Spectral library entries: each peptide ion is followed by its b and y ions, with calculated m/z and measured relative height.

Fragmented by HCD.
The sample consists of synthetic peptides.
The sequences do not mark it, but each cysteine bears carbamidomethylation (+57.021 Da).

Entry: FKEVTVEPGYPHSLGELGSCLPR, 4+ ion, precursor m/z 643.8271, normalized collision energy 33
1422.7158 : 4% y13
1188.6041 : 14% y11
1101.5721 : 11% y10
988.4880 : 19% y9
931.4666 : 8% y8
885.9385 : 19% b16^2+
870.4303 : 76% y16^2+
833.4404 : 24% b7
821.9039 : 14% y15^2+
821.4172 : 6% b15^2+
802.4240 : 26% y7
793.3932 : 9% y14^2+
736.3644 : 5% b13^2+
711.8616 : 38% y13^2+
704.3978 : 28% b6
690.3422 : 30% y19^3+
689.3399 : 100% y6
663.3351 : 13% y12^2+
632.3185 : 41% y5
605.3293 : 29% b5
580.6226 : 9% y16^3+
551.2897 : 3% y10^2+
545.2864 : 51% y4
504.2816 : 16% b4
417.2238 : 6% b7^2+
405.2133 : 19% b3
401.7156 : 6% y7^2+
385.2558 : 30% y3
345.1736 : 4% y6^2+
316.6629 : 9% y5^2+
303.1683 : 3% b5^2+
276.1707 : 19% b2
273.1469 : 14% y4^2+
272.1717 : 42% y2
193.1315 : 2% y3^2+
175.1190 : 18% y1

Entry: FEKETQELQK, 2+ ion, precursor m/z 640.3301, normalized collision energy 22
1133.5474 : 9% b9
1005.4888 : 7% b8
1003.5419 : 14% y8
892.4047 : 5% b7
875.4469 : 22% y7
746.4043 : 17% y6
635.3035 : 4% b5
567.2773 : 10% b9^2+
566.7958 : 16% y9^2+
534.2559 : 12% b4
517.2980 : 6% y4
503.2480 : 2% b8^2+
502.2746 : 100% y8^2+
446.7060 : 1% b7^2+
405.2133 : 8% b3
388.2554 : 9% y3
277.1183 : 17% b2
275.1714 : 9% y2
147.1128 : 15% y1

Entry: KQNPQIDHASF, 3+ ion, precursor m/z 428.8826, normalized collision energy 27
824.4261 : 8% b7
689.3253 : 72% y6
596.3151 : 20% b5
576.2413 : 34% y5
560.2807 : 43% b10^2+
516.7647 : 17% b9^2+
481.2462 : 13% b8^2+
468.2565 : 7% b4
461.2143 : 11% y4
457.7220 : 29% y8^2+
371.2037 : 79% b3
298.6612 : 7% b5^2+
257.1608 : 10% b2
253.1183 : 16% y2
234.6319 : 18% b4^2+
166.0863 : 100% y1

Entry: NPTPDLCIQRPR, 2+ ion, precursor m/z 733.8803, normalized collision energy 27
1154.6099 : 40% y9
942.5302 : 44% y7
676.8588 : 39% y11^2+
628.3324 : 42% y10^2+
577.8086 : 44% y9^2+
525.2303 : 30% b5
471.7687 : 100% y7^2+
313.1506 : 19% b3
272.1717 : 28% y2
212.1030 : 39% b2
175.1190 : 21% y1

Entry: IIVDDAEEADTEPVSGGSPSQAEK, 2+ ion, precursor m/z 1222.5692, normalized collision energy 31
1888.8407 : 2% y19
1817.8036 : 4% y18
1688.7610 : 9% y17
1559.7184 : 14% y16
1488.6813 : 16% y15
1373.6543 : 14% y14
1301.5743 : 2% b12
1272.6067 : 12% y13
1172.5317 : 3% b11
1143.5641 : 100% y12
1071.4840 : 4% b10
1046.5112 : 4% y11
956.4571 : 5% b9
947.4429 : 42% y10
885.4200 : 8% b8
860.4108 : 25% y9
803.3893 : 11% y8
780.3629 : 1% y16^2+
756.3774 : 8% b7
746.3679 : 10% y7
659.3359 : 53% y6
627.3348 : 7% b6
572.2856 : 1% y12^2+
562.2831 : 3% y5
556.2977 : 7% b5
475.2511 : 4% y4
441.2708 : 4% b4
347.1925 : 9% y3
326.2438 : 5% b3
276.1554 : 4% y2
227.1754 : 29% b2
147.1128 : 3% y1

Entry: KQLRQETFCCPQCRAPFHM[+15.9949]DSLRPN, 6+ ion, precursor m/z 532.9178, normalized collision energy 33
1031.5632 : 4% b8
921.4304 : 5% y15^2+
884.4948 : 3% b7
872.9039 : 3% y14^2+
848.3931 : 7% y7
808.8746 : 4% y13^2+
783.4471 : 3% b6
721.3098 : 4% y17^3+
701.3577 : 17% y6
676.3159 : 8% b10^2+
667.9662 : 17% y16^3+
615.2902 : 59% y10^2+
614.6226 : 100% y15^3+
596.3006 : 28% b9^2+
586.3307 : 17% y5
539.5855 : 7% y13^3+
516.2853 : 59% b8^2+
499.2987 : 3% y4
493.2296 : 10% y8^2+
442.7511 : 49% b7^2+
424.7002 : 2% y7^2+
392.2272 : 11% b6^2+
386.2146 : 6% y3
257.1608 : 2% b2
230.1135 : 19% y2
133.0608 : 47% y1

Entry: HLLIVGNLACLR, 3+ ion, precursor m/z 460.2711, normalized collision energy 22
931.5724 : 1% b9
902.4877 : 1% y8
860.5353 : 5% b8
803.4193 : 10% y7
747.4512 : 61% b7
746.3978 : 5% y6
633.4083 : 16% b6
632.3549 : 17% y5
576.3868 : 29% b5
564.8315 : 1% y10^2+
519.2708 : 100% y4
477.3184 : 43% b4
466.2898 : 1% b9^2+
451.7475 : 2% y8^2+
448.2337 : 66% y3
430.7713 : 14% b8^2+
402.2133 : 2% y7^2+
374.2292 : 7% b7^2+
373.7025 : 3% y6^2+
364.2343 : 6% b3
317.2078 : 5% b6^2+
316.6811 : 9% y5^2+
288.6970 : 5% b5^2+
288.2030 : 6% y2
260.1390 : 6% y4^2+
251.1503 : 4% b2
239.1628 : 1% b4^2+
224.6205 : 4% y3^2+
175.1190 : 3% y1

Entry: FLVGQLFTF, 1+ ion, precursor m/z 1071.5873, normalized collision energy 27
906.5084 : 27% b8
811.4349 : 12% y7
805.4607 : 38% b7
658.3923 : 77% b6
545.3082 : 100% b5
417.2496 : 16% b4
414.2024 : 10% y3
360.2282 : 25% b3
267.1339 : 15% y2
261.1598 : 70% b2
166.0863 : 5% y1